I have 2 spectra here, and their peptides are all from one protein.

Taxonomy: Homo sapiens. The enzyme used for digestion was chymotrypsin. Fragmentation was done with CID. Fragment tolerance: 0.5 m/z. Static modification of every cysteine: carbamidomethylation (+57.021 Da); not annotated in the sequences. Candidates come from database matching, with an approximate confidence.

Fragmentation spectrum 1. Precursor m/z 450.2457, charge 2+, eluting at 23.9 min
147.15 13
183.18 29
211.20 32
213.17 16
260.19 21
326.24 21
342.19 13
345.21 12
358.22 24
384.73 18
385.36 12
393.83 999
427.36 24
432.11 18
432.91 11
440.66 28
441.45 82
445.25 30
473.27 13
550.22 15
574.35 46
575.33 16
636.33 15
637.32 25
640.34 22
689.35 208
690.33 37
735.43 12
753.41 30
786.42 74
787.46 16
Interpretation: LPDEGKLQ
Match confidence: 99%
Assignments:
260.19 y2
445.25 y4
574.35 y5
689.35 y6
786.42 y7
393.83 y7++
211.20 b2
326.24 b3
640.34 b6
753.41 b7
735.43 b7-H2O
183.18 a2
441.45 prec-H2O++
575.33 y5 isotope
690.33 y6 isotope
787.46 y7 isotope

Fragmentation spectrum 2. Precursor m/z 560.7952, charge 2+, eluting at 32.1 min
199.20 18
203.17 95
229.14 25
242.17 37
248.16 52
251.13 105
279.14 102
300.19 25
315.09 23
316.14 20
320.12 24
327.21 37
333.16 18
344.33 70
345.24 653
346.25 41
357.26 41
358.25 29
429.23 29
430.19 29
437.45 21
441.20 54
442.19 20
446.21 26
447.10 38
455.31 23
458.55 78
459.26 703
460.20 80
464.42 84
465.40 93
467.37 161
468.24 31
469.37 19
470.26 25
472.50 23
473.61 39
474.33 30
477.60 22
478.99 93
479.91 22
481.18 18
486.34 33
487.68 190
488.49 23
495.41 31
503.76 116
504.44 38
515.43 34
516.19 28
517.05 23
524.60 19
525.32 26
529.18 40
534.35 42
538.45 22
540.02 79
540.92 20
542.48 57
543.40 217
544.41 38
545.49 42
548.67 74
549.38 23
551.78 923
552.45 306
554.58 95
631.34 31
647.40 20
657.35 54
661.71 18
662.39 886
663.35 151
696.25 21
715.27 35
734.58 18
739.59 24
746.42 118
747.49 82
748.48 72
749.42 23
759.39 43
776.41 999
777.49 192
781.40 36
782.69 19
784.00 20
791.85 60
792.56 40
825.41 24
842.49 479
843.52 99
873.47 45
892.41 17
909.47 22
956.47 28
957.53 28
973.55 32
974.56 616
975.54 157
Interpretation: FMGKVVNPTQ
Match confidence: 99%
Assignments:
248.16 y2
345.24 y3
459.26 y4
657.35 y6
842.49 y8
973.55 y9
279.14 b2
464.42 b4
662.39 b6
776.41 b7
873.47 b8
974.56 b9
327.21 y3-H2O
441.20 y4-H2O
446.21 b4-H2O
759.39 b7-NH3
251.13 a2
487.68 y9++ or b9++
551.78 prec-H2O++
460.20 y4 isotope
663.35 b6 isotope
777.49 b7 isotope
843.52 y8 isotope
975.54 b9 isotope

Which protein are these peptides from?
Alpha-1-antitrypsin (SERPINA1, P01009).

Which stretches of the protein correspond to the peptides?
LPDEGKLQ (278-285), FMGKVVNPTQ (408-417).

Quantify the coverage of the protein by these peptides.
Coverage 4% (18/418 residues).